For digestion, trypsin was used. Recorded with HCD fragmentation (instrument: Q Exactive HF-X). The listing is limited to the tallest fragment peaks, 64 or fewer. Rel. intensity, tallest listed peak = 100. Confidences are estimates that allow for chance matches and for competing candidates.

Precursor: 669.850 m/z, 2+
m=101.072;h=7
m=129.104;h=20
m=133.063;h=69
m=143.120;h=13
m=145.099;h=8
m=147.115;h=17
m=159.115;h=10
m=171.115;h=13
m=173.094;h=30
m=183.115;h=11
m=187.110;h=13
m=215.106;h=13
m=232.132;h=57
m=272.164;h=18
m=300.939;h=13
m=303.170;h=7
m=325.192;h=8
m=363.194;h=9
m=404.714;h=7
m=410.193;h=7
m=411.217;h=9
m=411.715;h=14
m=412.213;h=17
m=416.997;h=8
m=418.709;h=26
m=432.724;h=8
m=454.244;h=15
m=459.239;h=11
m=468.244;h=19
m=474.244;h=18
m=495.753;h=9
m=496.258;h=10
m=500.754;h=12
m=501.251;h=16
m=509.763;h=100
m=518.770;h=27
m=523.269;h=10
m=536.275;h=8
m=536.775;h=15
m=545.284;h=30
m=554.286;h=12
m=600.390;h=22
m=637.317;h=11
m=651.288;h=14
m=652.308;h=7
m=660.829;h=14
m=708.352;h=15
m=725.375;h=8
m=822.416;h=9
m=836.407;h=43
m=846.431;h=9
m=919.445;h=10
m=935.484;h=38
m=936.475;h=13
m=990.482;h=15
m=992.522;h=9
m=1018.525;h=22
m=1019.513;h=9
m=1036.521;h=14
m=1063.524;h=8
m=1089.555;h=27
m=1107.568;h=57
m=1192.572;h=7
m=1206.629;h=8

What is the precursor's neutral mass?
First m/z − 1.00728, then × 2: 1337.685 Da.

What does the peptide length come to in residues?
The peptide is 14 residues long.

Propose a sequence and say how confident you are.
ATGGVHNAQVTAVN
Chance of being right: 99%
Next best: -

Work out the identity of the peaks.
101.072 -> Imm-Q; 133.063 -> y1; 143.120 -> int. AV-28; 145.099 -> a2; 171.115 -> int. AV; 173.094 -> b2; 215.106 -> y2-17; 232.132 -> y2; 272.164 -> int. VTA; 303.170 -> y3; 410.193 -> b9-17(2+); 418.709 -> b9(2+); 459.239 -> b10-18(2+); 468.244 -> b10(2+); 509.763 -> b11-18(2+); 518.770 -> b11(2+); 523.269 -> b6; 545.284 -> b12-18(2+); 554.286 -> b12(2+); 637.317 -> b7; 708.352 -> b8; 836.407 -> b9; 935.484 -> b10; 1018.525 -> b11-18; 1019.513 -> b11-17; 1036.521 -> b11; 1089.555 -> b12-18; 1107.568 -> b12; 1206.629 -> b13

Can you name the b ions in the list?
b2, b6, b7, b8, b9, b10, b11, b12 and b13.